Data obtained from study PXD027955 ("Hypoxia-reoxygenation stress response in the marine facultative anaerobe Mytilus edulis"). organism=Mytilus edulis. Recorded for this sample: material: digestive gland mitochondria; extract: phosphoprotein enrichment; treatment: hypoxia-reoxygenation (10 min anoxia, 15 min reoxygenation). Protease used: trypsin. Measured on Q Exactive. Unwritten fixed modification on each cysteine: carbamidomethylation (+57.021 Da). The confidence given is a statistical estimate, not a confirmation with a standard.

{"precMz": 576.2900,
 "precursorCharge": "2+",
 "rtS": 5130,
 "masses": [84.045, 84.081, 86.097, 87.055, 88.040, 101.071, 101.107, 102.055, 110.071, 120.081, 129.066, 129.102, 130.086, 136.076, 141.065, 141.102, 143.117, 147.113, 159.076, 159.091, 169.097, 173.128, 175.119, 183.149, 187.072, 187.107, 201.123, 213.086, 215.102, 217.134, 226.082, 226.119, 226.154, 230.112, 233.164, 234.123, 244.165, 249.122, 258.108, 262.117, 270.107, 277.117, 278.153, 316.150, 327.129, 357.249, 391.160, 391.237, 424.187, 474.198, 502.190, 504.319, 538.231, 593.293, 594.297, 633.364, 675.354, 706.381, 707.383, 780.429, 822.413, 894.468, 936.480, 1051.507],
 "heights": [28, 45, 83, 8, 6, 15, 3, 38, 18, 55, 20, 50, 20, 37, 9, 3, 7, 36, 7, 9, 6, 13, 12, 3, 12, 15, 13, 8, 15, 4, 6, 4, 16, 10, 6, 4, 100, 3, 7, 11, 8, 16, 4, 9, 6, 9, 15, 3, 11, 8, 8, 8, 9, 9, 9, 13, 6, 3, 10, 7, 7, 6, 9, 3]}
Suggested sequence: AGENFEFIPK
ID confidence: very strong
Elemental formula: C54H78N12O16
Precursor error: -0.4 ppm
Intensity explained: 70%
Bonds covered: 8 of 9
From protein: Cathepsin B-like cysteine proteinase (MEDL_62727, A0A8S3UY23)
Species: Mytilus edulis
Neutral mass: 1150.565 Da
Stretches of unproven order: A1-G2
Peaks accounted for:
84.045 imm E-H2O
84.081 imm K-NH3
86.097 imm L/I
87.055 imm N
101.071 a2
101.107 imm K
102.055 imm E
120.081 imm F
129.066 b2
129.102 y1-H2O
130.086 y1-NH3
147.113 y1
159.076 int(GE-CO)
187.072 int(GE)
226.154 y2-H2O
230.112 a3
234.123 int(NF-CO)
244.165 y2
249.122 int(FE-CO)
258.108 b3
262.117 int(NF)
277.117 int(FE)
357.249 y3
391.160 int(ENF)
424.187 int(FEF)
502.190 b5-NH3
504.319 y4
538.231 int(NFEF)
633.364 y5
780.429 y6
894.468 y7